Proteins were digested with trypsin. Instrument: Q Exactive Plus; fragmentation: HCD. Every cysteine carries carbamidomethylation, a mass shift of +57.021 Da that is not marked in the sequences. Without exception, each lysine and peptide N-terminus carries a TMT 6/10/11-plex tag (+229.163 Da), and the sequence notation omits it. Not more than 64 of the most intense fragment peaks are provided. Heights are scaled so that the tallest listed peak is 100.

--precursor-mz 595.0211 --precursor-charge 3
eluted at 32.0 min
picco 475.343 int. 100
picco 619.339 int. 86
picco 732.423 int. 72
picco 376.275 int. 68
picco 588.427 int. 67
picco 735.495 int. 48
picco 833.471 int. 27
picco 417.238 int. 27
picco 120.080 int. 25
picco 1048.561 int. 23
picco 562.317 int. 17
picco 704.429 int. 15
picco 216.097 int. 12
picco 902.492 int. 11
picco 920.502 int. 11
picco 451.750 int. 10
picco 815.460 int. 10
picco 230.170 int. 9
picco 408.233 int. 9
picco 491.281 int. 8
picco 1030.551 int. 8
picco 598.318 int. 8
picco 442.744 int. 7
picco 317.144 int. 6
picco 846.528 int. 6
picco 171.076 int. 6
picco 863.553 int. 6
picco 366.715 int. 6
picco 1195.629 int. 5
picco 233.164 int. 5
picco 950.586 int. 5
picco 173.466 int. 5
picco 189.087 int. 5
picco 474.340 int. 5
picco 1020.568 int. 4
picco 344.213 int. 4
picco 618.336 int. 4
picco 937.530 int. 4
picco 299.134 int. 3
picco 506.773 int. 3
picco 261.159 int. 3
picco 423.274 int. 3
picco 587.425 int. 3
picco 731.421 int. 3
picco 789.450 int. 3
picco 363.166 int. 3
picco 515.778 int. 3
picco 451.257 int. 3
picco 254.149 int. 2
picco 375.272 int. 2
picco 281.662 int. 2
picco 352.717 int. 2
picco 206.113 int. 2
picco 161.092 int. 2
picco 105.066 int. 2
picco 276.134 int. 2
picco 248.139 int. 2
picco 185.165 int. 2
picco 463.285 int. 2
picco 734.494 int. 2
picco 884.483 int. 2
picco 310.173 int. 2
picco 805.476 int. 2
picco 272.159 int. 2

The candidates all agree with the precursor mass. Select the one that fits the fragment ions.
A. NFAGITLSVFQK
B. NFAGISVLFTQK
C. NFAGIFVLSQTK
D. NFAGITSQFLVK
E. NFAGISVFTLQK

Result: D, NFAGITSQFLVK.

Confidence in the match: 0.99
Assignments: imm(F) = 120.08, int TS-CO = 161.09, int TS-H2O = 171.08, int TS = 189.09, int SQ = 216.10, whole tag = 230.17, int FL-CO = 233.16, int QF-CO = 248.14, int GIT-H2O = 254.15, int FL = 261.16, int GIT = 272.16, int QF = 276.13, int TSQ-H2O = 299.13, int TSQ = 317.14, b1+ = 344.21, int SQF = 363.17, y1+ = 376.28, a2+ = 463.29, y2+ = 475.34, b2+ = 491.28, b3+ = 562.32, y3+ = 588.43, b4+ = 619.34, a5+ = 704.43, b5+ = 732.42, y4+ = 735.50, a6+ = 805.48, b6-H2O+ = 815.46, b6+ = 833.47, y5-NH3+ = 846.53, y5+ = 863.55, b7-H2O+ = 902.49, b7+ = 920.50, y6+ = 950.59, a8+ = 1020.57, b8-H2O+ = 1030.55, b8+ = 1048.56, b9+ = 1195.63